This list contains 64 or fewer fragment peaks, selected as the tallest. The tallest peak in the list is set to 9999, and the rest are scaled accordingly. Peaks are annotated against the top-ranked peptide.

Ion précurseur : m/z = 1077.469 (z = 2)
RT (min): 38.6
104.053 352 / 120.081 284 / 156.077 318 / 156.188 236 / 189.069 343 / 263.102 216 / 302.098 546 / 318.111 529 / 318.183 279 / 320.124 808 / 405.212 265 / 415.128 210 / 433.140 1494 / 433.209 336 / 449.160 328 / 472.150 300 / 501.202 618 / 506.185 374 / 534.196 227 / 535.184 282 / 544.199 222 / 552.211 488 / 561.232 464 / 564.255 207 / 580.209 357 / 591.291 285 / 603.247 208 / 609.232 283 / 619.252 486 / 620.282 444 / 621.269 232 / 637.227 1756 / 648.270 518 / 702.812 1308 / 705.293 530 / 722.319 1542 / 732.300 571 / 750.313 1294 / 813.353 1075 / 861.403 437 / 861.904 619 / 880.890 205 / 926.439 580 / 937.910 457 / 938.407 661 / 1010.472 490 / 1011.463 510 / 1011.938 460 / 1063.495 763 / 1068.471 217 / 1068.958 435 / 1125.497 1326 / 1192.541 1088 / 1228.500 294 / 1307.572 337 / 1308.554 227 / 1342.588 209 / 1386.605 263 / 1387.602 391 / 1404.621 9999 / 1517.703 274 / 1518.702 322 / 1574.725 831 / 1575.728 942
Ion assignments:
ion	m/z
y7	813.353
y8 +I	926.439
y9 +H	1063.495
y10 +E	1192.541
y11 +D	1307.572
y12 +P	1404.621
y12++	702.812
y13 +I	1517.703
y14 +G	1574.725
y15++ +F	861.403
y18++ +GED	1011.938
b2 +MG	189.069
b3 +E	318.111
b4 +D	433.140
b5 +F	580.209
b6 +G	637.227
b7 +I	750.313
b11	1228.500
b16++	937.910
y12-H2O	1386.605
y12-NH3	1387.602
b4-H2O	415.128
b7-H2O	732.300
a5	552.211
a6	609.232
a7	722.319
precursor-H2O++	1068.471
precursor-NH3++	1068.958
internal DF	263.102
internal GED	302.098
internal FGI	318.183
internal DFG	320.124
internal DFGI	433.209
immonium M	104.053
immonium F	120.081
y15++ isotope	861.904
b16++ isotope	938.407
y13 isotope	1518.702
y14 isotope	1575.728
Leading candidate: MGEDFGIPDEHIRFDDFGG - 0.99
Elemental formula: C95H132N24O32S
Monoisotopic mass: 2152.9160 Da
Matched intensity: 78%
Bonds covered: 13 of 18
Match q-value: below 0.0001
Measured neutral mass: 2152.923 Da
Order not shown by the fragments: R13-D16, F17-G19

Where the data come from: Organisms in this study: Cellulophaga lytica and Pseudosulfitobacter pseudonitzschiae. The study examines how coculture on agar affects the proteomes of the marine bacteria Pseudosulfitobacter pseudonitzschiae SW and Cellulophaga lytica PlyA2, which interact through microbial hitchhiking. Monocultures of each strain and cocultures were grown on rich marine agar, with four biological replicate plates per condition, and analysed by label-free shotgun proteomics. Conditions of this sample: material: cells from agar colonies; medium: RMAR agar (1.2% agar). The sample was digested using trypsin. Instrument and fragmentation method: Orbitrap Exploris 480, HCD.